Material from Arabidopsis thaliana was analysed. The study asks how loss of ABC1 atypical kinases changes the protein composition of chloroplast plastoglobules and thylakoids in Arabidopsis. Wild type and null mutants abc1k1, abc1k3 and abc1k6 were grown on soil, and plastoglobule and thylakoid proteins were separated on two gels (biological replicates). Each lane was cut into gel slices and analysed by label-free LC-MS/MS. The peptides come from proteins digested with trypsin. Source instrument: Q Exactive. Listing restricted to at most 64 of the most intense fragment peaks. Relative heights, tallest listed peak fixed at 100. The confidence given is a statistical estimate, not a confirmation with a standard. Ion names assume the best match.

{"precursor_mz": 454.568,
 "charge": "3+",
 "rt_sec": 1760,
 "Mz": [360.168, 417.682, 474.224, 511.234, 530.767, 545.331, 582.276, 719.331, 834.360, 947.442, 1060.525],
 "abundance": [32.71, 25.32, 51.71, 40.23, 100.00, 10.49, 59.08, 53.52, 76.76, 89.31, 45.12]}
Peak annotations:
- 511.234: y4
- 582.276: y5
- 719.331: y6
- 360.168: y6++
- 834.360: y7
- 417.682: y7++
- 947.442: y8
- 474.224: y8++
- 1060.525: y9
- 530.767: y9++
Ranked matches: {"TTVLLDHAGFC(cam)K": 0.99}
Mods: carbamidomethylation on C11
Elemental formula: C60H96N16O18S
Calculated monoisotopic mass: 1360.6809 Da
Matched intensity: 98%
Backbone bonds with an ion: 6 of 11
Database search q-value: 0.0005
Precursor neutral mass: 1360.682 Da